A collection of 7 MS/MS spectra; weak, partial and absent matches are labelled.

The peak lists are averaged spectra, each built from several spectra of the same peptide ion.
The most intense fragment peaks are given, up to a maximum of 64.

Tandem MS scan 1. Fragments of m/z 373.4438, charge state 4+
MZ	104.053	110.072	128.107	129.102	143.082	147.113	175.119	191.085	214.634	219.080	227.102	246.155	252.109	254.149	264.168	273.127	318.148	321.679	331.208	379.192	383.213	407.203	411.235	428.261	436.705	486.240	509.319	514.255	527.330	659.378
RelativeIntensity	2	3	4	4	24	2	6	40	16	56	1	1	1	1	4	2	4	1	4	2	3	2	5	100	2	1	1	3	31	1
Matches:
  LNH[Acetyl]LVDDKMHAR, fairly high, 90%
Matched peaks: y1 175.119, y2 246.155, y3 383.213, y4 514.255, y5^2+ 321.679, y6^2+ 379.192, y7^2+ 436.705, y8^2+ 486.240, b3 407.203, immonium M 104.053, immonium H 110.072

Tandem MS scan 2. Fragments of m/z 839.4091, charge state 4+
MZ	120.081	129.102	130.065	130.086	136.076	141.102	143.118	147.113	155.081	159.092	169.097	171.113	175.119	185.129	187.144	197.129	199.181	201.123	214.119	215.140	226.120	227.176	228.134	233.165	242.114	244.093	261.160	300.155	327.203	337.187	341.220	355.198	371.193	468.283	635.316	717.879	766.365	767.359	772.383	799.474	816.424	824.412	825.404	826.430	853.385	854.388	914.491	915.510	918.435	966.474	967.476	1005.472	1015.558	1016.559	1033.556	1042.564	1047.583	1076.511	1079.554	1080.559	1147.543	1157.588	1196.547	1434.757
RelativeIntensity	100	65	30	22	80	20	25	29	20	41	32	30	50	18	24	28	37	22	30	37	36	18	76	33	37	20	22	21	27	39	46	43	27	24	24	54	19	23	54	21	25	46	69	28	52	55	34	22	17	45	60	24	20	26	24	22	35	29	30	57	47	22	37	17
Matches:
  APCVWLPGNH[Carbamidomethyl]DFQPAM[Carbamidomethyl]YSALQDAGISPAKR, low, 40%
  APCVWLPGNHD[Carbamidomethyl]FQPAM[Carbamidomethyl]YSALQDAGISPAKR, very low, 10%
  APCVWLPGNH[Carbamidomethyl]D[Carbamidomethyl]FQPAMYSALQDAGISPAKR, very low, 5%
The site of the modification is ambiguous.
Matched peaks for the first candidate: y1 175.119, y8 799.474, y10 1042.564, b2 169.097, b8 824.412, a2 141.102, DAG internal 244.093, GISP internal 355.198, immonium F 120.081, immonium Y 136.076, immonium W 159.092

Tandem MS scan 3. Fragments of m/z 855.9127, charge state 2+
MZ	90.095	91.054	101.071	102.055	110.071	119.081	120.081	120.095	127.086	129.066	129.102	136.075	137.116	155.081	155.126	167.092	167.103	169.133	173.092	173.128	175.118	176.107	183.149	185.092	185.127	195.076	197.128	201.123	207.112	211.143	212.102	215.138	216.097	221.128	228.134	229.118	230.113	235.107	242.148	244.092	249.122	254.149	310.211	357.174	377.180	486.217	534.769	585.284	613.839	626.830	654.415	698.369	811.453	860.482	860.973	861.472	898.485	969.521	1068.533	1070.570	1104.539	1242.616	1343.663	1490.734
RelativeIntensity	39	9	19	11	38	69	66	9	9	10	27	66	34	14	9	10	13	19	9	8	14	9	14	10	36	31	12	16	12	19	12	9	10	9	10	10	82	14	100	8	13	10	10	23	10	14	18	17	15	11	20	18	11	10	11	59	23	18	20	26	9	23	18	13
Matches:
  TQFTGDTASLLVEN[Deamidated]GR[Deamidated], low, 60%
Matched peaks: y1 176.107, b2 230.113, b3 377.180, y2-NH3 216.097, b2-H2O 212.102, immonium Q 101.071, immonium E 102.055, immonium F 120.081

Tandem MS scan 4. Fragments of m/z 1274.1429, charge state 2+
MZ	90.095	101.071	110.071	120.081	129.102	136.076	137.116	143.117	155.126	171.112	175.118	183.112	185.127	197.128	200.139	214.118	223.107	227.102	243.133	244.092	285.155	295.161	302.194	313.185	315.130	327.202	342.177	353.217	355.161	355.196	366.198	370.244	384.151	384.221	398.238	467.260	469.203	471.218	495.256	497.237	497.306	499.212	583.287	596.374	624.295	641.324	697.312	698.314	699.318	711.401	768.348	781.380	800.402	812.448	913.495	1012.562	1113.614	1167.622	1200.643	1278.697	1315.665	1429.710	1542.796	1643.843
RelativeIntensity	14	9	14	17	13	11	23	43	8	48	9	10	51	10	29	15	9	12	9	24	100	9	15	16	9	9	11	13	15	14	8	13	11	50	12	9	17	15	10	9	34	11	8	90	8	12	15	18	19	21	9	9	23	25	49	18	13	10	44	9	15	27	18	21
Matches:
  AVNLNEGTLTLN[Deamidated]DSTVTTDVIAQ[Deamidated]R, medium, 70%
  AVNLN[Deamidated]EGTLTLNDSTVTTDVIAQ[Deamidated]R, very low, 10%
  AVNLN[Deamidated]EGTLTLN[Deamidated]DSTVTTDVIAQR, very low, 5%
The site of the modification is ambiguous.
Matched peaks for the first candidate: y1 175.118, b2 171.112, b3 285.155, b4 398.238, b6 641.324, b5-NH3 495.256, b6-NH3 624.295, b8-H2O 781.380, a2 143.117, a4 370.244, VNL internal 327.202, NLN internal 342.177, NLNE internal 471.218

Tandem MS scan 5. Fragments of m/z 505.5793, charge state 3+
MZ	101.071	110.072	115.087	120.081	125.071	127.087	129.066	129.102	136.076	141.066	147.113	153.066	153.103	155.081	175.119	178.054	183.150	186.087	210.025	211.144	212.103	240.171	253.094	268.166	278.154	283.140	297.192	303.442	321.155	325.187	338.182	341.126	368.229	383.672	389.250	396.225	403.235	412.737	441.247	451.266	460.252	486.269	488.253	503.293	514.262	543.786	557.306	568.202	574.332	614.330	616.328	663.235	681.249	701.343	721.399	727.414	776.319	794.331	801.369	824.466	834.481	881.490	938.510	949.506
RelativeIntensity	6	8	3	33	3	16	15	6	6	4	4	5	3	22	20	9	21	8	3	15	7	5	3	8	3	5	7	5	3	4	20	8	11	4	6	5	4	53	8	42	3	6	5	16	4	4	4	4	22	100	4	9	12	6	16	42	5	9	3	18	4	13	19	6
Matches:
  [Acetyl]-AGEEHDIFANTLR, high, 99%
Matched peaks: y1 175.119, y3 389.250, y4 503.293, y5 574.332, y6 721.399, y7 834.481, y8 949.506, y9^2+ 543.786, y12^2+ 701.343, b6 681.249, b6^2+ 341.126, b7 794.331, y4-NH3 486.269, y5-NH3 557.306, b2-H2O 153.066, b6-H2O 663.235, b7-H2O 776.319, immonium H 110.072, immonium F 120.081

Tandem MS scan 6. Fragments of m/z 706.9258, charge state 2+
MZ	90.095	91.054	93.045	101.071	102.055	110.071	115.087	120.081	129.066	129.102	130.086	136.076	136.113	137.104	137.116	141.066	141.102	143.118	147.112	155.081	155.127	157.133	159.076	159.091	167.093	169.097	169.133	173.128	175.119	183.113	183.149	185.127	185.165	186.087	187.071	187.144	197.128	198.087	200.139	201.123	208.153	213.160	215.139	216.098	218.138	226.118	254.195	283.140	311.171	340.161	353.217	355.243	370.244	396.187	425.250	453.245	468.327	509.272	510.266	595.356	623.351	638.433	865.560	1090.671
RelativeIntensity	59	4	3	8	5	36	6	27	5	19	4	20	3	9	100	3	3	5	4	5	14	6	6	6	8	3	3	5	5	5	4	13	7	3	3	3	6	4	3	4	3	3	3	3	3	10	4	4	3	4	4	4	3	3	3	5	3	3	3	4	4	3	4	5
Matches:
  DAK[Label:13C(6)15N(2)]PQGGIGLLTVK[Label:13C(6)15N(2)], fairly high, 90%
Matched peaks: y1 155.127, y2 254.195, y3 355.243, y4 468.327, y6 638.433, y9 865.560, y11 1090.671, b2 187.071, y1-H2O 137.116, a2 159.076, immonium Q 101.071

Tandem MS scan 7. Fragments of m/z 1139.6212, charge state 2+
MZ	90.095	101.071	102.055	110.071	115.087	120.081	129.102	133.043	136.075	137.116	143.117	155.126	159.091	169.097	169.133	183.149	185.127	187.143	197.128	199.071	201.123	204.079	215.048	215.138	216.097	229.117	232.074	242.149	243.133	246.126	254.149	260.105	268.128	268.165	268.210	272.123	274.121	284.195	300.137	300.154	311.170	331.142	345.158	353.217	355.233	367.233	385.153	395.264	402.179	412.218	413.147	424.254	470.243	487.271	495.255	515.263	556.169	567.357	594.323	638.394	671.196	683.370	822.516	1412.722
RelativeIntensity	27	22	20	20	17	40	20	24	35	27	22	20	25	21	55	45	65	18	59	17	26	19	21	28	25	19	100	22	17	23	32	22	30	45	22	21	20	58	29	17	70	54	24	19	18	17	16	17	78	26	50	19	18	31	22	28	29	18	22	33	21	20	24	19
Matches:
  AMGLPLLAVSGVEADDVIGTLAR[Label:13C(6)15N(4)], low, 60%
Matched peaks: y1 185.127, y14 1412.722, b3 260.105, b5 470.243, immonium E 102.055

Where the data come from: Species sampled: Escherichia coli. Spectra were acquired by HCD fragmentation.